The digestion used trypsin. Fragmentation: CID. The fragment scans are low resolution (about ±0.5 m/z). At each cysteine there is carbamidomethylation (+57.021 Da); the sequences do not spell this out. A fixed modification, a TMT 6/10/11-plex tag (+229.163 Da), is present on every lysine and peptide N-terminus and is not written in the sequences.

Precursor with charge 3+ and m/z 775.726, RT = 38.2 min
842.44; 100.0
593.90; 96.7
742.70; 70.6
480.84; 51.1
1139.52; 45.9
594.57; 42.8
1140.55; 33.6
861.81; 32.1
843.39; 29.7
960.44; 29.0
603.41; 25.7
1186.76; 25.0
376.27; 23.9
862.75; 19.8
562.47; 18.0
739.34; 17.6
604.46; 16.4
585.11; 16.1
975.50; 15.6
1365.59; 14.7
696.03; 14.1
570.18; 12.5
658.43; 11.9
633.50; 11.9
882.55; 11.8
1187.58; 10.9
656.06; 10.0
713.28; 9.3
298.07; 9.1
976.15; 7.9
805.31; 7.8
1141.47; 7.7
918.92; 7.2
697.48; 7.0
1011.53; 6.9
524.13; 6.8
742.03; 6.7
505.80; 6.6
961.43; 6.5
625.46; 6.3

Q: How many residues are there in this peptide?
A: The peptide is 17 residues long.

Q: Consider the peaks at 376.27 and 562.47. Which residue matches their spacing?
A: The residue matching the gap of 186.20 is tryptophan (W), residue mass 186.08.

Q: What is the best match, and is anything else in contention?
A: GEEPAEPAEPEPTEAWK (99%)

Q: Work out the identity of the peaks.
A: 842.44 [b6 or y13^2]; 593.90 [y8^2]; 742.70 [y11^2]; 480.84 [y6^2]; 1139.52 [b9]; 1140.55 [b9+i]; 960.44 [y6]; 1186.76 [y8]; 376.27 [y1]; 562.47 [y2]; 585.11 [y8-18^2]; 975.50 [b16^2]; 1365.59 [b11]; 570.18 [b9^2]; 658.43 [y9^2]; 633.50 [y3]; 1187.58 [y8+i]; 713.28 [b5]; 505.80 [b8^2]; 961.43 [y6+i]

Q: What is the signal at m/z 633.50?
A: The peak at m/z 633.50 is the ion y3, which here means the last 3 residues (AWK), charge 1+.

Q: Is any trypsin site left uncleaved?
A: None.

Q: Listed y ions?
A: y1, y2, y3, y6, y8, y9 and y11.